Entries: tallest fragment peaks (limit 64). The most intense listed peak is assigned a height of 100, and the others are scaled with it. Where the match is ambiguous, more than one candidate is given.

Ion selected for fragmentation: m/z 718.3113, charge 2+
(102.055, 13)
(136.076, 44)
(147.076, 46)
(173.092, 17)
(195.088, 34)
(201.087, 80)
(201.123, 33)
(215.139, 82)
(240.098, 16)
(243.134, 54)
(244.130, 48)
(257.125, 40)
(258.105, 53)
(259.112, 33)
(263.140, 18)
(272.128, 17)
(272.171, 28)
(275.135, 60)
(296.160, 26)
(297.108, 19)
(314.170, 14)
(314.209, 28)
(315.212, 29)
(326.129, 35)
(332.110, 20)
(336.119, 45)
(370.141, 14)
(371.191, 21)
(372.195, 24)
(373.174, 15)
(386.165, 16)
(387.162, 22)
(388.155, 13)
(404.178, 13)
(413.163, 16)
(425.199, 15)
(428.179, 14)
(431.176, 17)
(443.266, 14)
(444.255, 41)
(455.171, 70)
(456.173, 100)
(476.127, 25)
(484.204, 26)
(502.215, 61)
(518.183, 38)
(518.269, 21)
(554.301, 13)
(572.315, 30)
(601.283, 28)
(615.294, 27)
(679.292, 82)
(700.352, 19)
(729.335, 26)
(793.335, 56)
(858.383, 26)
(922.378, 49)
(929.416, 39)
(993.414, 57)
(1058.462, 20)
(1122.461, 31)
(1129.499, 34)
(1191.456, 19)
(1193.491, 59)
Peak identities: 679.292: y5, 215.139: a2, 1193.491: y10, 993.414: y8, 793.335: y6, 243.134: b2, 922.378: y7, 929.416: y8-CH4SO, 1129.499: y10-CH4SO, 1122.461: y9, 615.294: y5-CH4SO, 729.335: y6-CH4SO, 296.160: b3-H2O, 858.383: y7-CH4SO, 1058.462: y9-CH4SO, 425.199: b4-H2O, 314.170: b3, 102.055: a1
Assignment: EIAEAENPMEM(+15.99)R
Estimated probability: 0.55
Not ruled out: EIAEAENPM(+15.99)EMR, 0.40

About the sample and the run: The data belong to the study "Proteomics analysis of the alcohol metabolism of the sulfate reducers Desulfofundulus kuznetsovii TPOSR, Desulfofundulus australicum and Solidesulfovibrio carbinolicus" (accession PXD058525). Proteolysis was carried out with trypsin. Precursors were fragmented using HCD; instrument: Orbitrap Exploris 480.